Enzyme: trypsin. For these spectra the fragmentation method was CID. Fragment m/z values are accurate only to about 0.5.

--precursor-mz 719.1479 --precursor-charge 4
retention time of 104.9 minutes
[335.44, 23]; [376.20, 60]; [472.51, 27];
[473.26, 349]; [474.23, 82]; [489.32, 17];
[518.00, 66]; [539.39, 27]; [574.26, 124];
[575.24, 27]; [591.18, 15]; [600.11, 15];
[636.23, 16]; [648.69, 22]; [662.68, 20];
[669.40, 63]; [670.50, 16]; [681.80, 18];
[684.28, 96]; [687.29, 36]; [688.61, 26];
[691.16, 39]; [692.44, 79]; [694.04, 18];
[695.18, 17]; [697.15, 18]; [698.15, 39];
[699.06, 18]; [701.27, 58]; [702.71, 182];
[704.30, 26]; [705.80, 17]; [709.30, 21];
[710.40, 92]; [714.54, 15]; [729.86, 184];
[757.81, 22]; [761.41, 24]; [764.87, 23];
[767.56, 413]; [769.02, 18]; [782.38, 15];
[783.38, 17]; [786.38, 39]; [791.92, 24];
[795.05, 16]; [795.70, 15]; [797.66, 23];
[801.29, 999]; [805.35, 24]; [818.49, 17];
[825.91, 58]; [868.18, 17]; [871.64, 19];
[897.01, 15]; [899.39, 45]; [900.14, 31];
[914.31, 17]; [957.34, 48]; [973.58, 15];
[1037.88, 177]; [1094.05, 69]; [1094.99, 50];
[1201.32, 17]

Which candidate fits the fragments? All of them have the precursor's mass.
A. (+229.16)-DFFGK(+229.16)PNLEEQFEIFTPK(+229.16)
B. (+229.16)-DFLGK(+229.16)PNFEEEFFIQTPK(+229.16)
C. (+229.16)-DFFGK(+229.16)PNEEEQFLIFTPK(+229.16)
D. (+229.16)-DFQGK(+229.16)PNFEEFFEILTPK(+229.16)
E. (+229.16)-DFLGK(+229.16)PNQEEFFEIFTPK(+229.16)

D

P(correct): 99%
Fragment annotation: 473.26 -> y2, 1037.88 -> b13^2+, 574.26 -> y3, 474.23 -> y2 isotope, 1094.05 -> b14^2+, 669.40 -> y4-H2O, 376.20 -> y1, 825.91 -> b10^2+, 899.39 -> b11^2+, 687.29 -> y4, 575.24 -> y3 isotope, 761.41 -> b9^2+, 670.50 -> y4-H2O isotope